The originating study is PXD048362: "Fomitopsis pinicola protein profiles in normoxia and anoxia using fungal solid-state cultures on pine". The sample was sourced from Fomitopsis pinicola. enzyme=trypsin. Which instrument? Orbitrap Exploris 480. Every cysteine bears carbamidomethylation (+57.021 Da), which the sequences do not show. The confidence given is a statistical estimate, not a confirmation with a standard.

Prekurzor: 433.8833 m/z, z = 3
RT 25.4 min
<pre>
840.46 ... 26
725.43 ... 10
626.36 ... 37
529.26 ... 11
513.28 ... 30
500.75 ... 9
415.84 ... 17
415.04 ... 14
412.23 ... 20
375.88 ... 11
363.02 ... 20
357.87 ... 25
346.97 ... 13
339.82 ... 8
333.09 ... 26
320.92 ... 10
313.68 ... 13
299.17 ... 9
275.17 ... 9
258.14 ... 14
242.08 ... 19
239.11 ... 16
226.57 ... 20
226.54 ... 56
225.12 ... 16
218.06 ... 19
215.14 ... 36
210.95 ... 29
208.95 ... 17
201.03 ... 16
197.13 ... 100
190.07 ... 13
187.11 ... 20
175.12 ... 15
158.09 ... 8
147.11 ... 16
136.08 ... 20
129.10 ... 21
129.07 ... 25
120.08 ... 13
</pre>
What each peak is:
m/z 147.11: y1
m/z 275.17: y2
m/z 412.23: y3
m/z 513.28: y4
m/z 626.36: y5
m/z 313.68: y5++
m/z 725.43: y6
m/z 840.46: y7
m/z 500.75: y8++
m/z 529.26: y9++
m/z 129.10: y1-H2O
m/z 258.14: y2-NH3
m/z 225.12: b2-H2O
m/z 215.14: a2
m/z 333.09: internal GCD
Best match: EIGCDVLTHQK (likely, 75%); or ELGCDVLTHQK (long shot, 25%)
The I/L forms fit the peaks equally well.